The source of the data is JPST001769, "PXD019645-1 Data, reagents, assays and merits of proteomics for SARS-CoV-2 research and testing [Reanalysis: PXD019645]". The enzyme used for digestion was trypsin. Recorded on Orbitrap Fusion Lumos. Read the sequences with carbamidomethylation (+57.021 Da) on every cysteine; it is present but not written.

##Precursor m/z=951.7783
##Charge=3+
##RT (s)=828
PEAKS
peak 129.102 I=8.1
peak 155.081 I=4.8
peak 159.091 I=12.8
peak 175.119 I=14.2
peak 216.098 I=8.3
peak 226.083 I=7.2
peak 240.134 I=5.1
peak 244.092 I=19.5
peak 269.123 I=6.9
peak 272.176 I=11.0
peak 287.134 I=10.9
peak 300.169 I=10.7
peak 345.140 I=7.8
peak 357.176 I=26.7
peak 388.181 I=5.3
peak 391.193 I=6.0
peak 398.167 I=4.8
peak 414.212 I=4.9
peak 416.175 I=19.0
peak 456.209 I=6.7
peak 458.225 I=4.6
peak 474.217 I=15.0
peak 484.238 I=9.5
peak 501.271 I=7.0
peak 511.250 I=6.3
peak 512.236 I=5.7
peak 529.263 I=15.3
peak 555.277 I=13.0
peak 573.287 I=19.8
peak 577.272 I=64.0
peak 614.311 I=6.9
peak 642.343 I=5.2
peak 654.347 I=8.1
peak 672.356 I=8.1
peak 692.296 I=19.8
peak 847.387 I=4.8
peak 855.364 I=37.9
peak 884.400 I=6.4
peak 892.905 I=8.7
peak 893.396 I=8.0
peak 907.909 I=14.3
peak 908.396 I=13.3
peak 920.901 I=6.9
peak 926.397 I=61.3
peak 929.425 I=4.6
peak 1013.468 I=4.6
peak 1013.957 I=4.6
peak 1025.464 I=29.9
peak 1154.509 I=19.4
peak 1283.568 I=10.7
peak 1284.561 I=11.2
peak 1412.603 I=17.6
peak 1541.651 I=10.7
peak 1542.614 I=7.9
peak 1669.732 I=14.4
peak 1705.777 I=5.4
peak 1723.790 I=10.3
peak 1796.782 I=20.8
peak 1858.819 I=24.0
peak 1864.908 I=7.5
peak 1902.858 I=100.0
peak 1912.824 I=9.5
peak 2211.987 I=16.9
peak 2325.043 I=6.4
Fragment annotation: y1 at 175.119, y3 at 391.193, y4 at 577.272, y5 at 692.296, y6 at 855.364, y7 at 926.397, y8 at 1025.464, y9 at 1154.509, y10 at 1283.568, y11 at 1412.603, y12 at 1541.651, y13 at 1669.732, y15 at 1912.824, y16++ at 1013.468, y17 at 2211.987, y18 at 2325.043, b3 at 287.134, b4 at 416.175, b5 at 529.263, b6 at 642.343, y7-H2O at 908.396, b2-H2O at 155.081, b3-H2O at 269.123, b4-H2O at 398.167, b5-H2O at 511.250, b5-NH3 at 512.236, a4 at 388.181, int TN at 216.098, int NE-H2O at 226.083, int NE at 244.092, int IW-CO at 272.176, int IW at 300.169, int TNE at 345.140, int NEL at 357.176, int WLN at 414.212, int TNEL at 458.225, immonium W at 159.091, y10 isotope at 1284.561
Interpretation: ATNELIWLNEKEEEEVAYDWSER, almost certain, 99%
PTMs: none
Explained intensity: 62%
Bonds covered: 18 of 22
Precursor neutral mass: 2852.313 Da
Stretches of unproven order: A1-N3, N9-E10, S21-E22